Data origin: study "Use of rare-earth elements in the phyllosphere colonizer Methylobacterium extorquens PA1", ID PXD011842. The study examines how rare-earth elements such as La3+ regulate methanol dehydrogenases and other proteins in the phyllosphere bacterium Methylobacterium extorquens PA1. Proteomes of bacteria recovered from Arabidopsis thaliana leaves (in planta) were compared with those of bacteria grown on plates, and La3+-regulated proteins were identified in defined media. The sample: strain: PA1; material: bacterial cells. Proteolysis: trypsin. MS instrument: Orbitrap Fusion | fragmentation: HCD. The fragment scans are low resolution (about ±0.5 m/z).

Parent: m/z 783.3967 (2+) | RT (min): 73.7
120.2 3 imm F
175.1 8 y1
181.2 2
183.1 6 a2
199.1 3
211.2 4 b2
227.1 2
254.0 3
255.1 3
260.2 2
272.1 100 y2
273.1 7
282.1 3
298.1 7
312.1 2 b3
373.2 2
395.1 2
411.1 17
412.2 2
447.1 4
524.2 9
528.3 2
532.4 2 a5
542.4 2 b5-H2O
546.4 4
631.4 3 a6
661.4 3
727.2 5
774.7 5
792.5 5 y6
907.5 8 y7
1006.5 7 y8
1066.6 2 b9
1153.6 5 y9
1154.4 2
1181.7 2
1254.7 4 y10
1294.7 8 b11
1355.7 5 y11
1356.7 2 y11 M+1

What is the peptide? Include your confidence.
1. LPTTFVDYEIDPR [99%]

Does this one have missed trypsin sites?
Zero.

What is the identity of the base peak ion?
m/z 272.1 is assigned as y2, that is, the last 2 residues (PR), charge 1+.

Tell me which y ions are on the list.
y1, y2, y6, y7, y8, y9, y10 and y11.